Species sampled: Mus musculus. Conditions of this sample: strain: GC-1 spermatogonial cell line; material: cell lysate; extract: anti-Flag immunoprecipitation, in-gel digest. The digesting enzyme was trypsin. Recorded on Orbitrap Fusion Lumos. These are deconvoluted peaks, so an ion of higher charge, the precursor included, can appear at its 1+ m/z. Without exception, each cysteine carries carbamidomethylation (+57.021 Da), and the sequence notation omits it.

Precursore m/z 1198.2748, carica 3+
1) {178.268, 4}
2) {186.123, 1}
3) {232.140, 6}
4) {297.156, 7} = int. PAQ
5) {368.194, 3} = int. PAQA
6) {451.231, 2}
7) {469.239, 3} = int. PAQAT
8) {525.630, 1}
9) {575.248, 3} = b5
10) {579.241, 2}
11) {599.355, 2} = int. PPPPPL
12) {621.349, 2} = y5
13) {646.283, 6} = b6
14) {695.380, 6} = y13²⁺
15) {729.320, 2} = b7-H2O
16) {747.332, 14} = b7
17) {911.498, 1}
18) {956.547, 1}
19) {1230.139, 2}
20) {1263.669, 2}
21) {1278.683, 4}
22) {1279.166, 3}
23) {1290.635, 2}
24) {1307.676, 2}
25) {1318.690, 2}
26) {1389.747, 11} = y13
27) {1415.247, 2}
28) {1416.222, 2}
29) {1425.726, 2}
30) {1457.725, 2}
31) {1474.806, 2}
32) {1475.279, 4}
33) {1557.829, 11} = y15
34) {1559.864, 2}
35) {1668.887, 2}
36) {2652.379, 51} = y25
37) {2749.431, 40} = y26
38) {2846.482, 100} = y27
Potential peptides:
1) YDPAQATPPPPPLPSQYSQPAPPLSSSSLHIHSK (60%)
2) none of these (40%)
Precursor neutral mass: 3591.803 Da